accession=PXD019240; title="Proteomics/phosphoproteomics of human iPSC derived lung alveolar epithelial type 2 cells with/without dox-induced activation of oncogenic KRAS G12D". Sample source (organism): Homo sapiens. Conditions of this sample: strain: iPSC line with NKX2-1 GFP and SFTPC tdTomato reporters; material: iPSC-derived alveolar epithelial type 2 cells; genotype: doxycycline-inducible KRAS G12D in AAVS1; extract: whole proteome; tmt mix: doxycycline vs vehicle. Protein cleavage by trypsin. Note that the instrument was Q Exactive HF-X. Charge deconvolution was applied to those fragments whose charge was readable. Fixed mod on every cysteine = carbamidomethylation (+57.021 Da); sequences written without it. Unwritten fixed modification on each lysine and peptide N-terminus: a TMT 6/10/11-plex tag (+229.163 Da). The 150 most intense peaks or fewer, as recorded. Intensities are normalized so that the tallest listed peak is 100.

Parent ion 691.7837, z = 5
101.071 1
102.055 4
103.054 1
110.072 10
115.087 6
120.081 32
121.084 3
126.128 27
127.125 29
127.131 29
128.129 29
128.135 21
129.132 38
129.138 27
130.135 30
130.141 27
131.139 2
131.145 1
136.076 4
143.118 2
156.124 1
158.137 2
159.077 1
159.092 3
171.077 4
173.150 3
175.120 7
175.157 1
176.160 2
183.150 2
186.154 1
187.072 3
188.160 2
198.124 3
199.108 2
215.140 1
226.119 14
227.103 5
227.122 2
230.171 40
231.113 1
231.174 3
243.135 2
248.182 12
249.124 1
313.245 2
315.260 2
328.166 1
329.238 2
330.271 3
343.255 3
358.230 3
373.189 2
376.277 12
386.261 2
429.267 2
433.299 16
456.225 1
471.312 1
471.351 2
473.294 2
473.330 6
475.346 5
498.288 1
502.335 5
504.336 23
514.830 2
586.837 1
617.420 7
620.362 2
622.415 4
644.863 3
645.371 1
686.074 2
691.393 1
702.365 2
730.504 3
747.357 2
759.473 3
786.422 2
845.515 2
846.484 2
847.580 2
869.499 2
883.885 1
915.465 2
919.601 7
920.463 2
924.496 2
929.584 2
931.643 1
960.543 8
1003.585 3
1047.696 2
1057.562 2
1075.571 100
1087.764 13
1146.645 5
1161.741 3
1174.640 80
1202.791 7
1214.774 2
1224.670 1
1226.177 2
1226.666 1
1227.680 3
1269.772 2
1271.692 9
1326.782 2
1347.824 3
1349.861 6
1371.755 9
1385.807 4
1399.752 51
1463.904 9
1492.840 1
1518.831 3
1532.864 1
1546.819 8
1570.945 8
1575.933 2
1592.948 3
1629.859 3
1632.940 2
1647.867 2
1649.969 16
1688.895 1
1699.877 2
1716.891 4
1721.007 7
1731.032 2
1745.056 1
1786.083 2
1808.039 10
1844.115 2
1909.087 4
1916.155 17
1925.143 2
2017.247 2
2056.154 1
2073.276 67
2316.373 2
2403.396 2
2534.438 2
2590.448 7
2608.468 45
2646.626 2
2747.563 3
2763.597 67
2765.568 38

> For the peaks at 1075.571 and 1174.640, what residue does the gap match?
That is a gap of 99.069, so it matches valine (V) (residue mass 99.068).

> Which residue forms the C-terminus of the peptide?
That is lysine (K).

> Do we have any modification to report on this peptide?
No, none.

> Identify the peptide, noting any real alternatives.
  EKEDDVPQFTSAGENFDKLLAGK - almost certain, 99%

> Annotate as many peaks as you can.
101.071: immonium Q
102.055: immonium E
120.081: immonium F
121.084: immonium F M+1
126.128: reporter ion
127.125: reporter ion
127.131: reporter ion
128.129: reporter ion
128.135: reporter ion
129.132: reporter ion
129.138: reporter ion
130.135: reporter ion
130.141: reporter ion
131.139: reporter ion
131.145: reporter ion
159.077: int. SA
187.072: int. GE
198.124: int. PQ-CO
226.119: int. PQ
227.122: int. PQ M+1
230.171: cleaved tag
231.113: int. FT-H2O
231.174: cleaved tag M+1
249.124: int. FT
373.189: int. PQF
376.277: y1
433.299: y2
471.351: int. KL
473.294: int. DK
504.336: y3
617.420: y4
620.362: int. FDK
730.504: y5
845.515: b3
960.543: b4
1057.562: b5-H2O
1075.571: b5
1087.764: y6
1146.645: a6
1174.640: b6
1202.791: y7
1271.692: b7
1349.861: y8
1371.755: a8
1399.752: b8
1463.904: y9
1518.831: a9
1546.819: b9
1575.933: y10-NH3
1592.948: y10
1629.859: b10-H2O
1632.940: y11-NH3
1647.867: b10
1649.969: y11
1716.891: b11-H2O
1721.007: y12
1808.039: y13
1909.087: y14
2056.154: y15

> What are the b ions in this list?
b3, b4, b5, b6, b7, b8, b9 and b10.

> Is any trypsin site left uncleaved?
n = 2; after K2 and K18.

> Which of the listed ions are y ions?
y1, y2, y3, y4, y5, y6, y7, y8, y9, y10, y11, y12, y13, y14 and y15.